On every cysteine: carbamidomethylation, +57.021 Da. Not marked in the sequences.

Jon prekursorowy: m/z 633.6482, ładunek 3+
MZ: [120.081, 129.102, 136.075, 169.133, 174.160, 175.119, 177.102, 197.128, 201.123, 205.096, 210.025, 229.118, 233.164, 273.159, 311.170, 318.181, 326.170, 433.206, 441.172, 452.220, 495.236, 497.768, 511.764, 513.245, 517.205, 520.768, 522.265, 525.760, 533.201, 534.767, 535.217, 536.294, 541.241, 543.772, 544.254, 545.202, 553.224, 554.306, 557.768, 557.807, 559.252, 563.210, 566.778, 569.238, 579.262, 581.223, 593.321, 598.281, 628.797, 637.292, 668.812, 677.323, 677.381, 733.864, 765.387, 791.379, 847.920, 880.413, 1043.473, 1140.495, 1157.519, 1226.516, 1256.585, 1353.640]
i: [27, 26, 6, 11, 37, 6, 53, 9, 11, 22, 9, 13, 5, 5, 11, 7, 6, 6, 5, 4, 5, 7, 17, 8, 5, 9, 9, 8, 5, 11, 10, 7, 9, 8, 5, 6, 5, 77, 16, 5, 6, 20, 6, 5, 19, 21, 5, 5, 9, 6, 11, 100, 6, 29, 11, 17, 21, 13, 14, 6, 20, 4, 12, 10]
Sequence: GFIDLPVNYDKDEFAR
Confidence: low, 50%
Runners-up: GFLDLPVNYDKDEFAR [low, 50%]
Precursor neutral mass: 1897.923 Da
Peak assignments (first sequence): 677.323 [y11^2]; 177.102 [a2]; 733.864 [y12^2]; 120.081 [Imm-F]; 205.096 [b2]; 847.920 [y14^2]; 1157.519 [y9]; 579.262 [y9^2]; 791.379 [y13^2]; 1043.473 [y8]; 880.413 [y7]; 229.118 [internal ID]; 1256.585 [y10]; 311.170 [internal PVN]; 201.123 [internal ID-28]; 668.812 [y11-17^2]; 765.387 [y6]; 169.133 [internal PV-28]; 1353.640 [y11]; 197.128 [internal PV]; 522.265 [y4]; 628.797 [y10^2]; 318.181 [b3]; 326.170 [internal DLP]; 433.206 [b4]; 637.292 [y5]; 136.075 [Imm-Y]; 175.119 [y1]; 1140.495 [y9-17]

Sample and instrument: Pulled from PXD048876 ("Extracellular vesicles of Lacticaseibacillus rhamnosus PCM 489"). EVs isolated by differential centrifugation from cells grown on MRS agar; SDS lysis, TCA precipitation, Trypsin/Lys-C digestion; nanoLC (UltiMate 3000 RSLCnano) Q Exactive HF MS/MS, data-dependent. Proteolysis was carried out with trypsin. These spectra were measured on Q Exactive HF.